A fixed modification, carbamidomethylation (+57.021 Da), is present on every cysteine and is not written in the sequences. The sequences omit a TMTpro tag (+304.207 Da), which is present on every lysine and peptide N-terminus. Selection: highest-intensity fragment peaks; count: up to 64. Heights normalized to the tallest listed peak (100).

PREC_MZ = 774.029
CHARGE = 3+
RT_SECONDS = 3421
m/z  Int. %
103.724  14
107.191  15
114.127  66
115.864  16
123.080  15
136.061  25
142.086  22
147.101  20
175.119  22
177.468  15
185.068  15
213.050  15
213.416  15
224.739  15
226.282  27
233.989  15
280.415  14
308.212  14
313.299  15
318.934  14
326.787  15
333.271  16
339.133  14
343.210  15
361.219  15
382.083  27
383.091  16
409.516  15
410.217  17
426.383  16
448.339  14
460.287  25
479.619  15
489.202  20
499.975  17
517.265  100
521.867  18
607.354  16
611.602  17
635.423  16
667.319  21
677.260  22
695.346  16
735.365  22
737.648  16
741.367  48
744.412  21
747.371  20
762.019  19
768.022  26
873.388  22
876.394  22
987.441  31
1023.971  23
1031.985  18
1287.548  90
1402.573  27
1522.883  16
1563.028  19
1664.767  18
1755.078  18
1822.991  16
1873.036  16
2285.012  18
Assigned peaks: 175.119 y1+ +R, 361.219 y3+ +VS, 460.287 y4+ +V, 607.354 y5+ +F, 744.412 y6+ +H, 987.441 y7+ +Y(ph), 1287.548 y10+ +GQD, 1402.573 y11+ +D, 410.217 b4++, 517.265 b6++ +VD, 667.319 b9++ +GQD, 343.210 y3-H2O+, 741.367 p-H3PO4+++, 768.022 p-H2O+++
Best hit: RDNEVDGQDY(ph)HFVVSR
Reliability: almost certain, 99%
Formula: C90[13C]7H148N27[15N]2O35P
Backbone bonds with an ion: 9 of 15
Protein match: Disks large homolog 3 (DLG3, Q92796)
Taxon: Homo sapiens
Stretches of unproven order: R1-E4, G7-D9, V14-S15

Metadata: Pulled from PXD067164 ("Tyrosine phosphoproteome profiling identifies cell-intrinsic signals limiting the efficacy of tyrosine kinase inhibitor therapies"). Sample: Homo sapiens. Experimental condition: material: cultured cancer cells; medium: RPMI-1640 with 10% FBS; extract: phosphotyrosine peptide immunoprecipitation then Fe-NTA enrichment. The enzyme used for digestion was trypsin. The fragmentation method was HCD, and the measurements were made on Orbitrap Exploris 480.